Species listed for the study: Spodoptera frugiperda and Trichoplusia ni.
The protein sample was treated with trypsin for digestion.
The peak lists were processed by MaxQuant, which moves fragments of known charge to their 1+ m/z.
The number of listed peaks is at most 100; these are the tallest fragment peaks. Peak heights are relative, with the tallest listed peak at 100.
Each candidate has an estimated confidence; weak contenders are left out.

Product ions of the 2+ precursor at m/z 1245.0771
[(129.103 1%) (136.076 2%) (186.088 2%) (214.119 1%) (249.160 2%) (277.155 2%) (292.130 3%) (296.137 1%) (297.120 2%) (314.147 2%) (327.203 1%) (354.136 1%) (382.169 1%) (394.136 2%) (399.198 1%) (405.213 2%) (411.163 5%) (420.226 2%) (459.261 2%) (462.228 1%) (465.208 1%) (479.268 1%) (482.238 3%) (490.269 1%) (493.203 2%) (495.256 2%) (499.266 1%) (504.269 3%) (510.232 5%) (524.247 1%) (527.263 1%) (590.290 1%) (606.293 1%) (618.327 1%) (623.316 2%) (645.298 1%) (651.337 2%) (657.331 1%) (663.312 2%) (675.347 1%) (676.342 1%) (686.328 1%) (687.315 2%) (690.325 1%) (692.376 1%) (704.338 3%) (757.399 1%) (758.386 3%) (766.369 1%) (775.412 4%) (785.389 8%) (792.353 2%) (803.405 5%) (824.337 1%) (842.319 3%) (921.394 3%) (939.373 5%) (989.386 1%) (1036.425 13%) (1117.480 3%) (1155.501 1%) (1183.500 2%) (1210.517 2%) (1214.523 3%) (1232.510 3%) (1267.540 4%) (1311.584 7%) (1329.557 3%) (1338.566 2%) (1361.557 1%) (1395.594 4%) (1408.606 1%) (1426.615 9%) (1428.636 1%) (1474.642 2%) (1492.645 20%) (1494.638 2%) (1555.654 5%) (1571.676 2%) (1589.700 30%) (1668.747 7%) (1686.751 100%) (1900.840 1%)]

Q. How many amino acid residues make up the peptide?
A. Residue count: 24.

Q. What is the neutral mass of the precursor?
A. M = (m/z − 1.00728) × 2 = 2488.140 Da.

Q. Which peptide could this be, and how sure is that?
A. LYQGQGGVPPPGAGGEEEDFKDEL (99%)

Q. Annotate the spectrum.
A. 1686.751 = y16 | 1589.700 = y15 | 1492.645 = y14 | 785.389 = b8-H2O | 1668.747 = y16-H2O | 803.405 = b8 | 775.412 = a8 | 1267.540 = y11 | 1395.594 = y13 | 704.338 = b7 | 292.130 = int. YQ | 504.269 = y4 | 314.147 = int. QGQ | 405.213 = b3 | 249.160 = a2 | 687.315 = b7-NH3 | 1474.642 = y14-H2O | 1338.566 = y12 | 651.337 = y5 | 136.076 = Imm-Y | 420.226 = int. PPPGA | 277.155 = b2 | 186.088 = int. QG | 1210.517 = y10 | 1571.676 = y15-H2O | 590.290 = b5 | 686.328 = b7-H2O | 676.342 = a7 | 214.119 = int. GGV | 766.369 = y6 | 462.228 = b4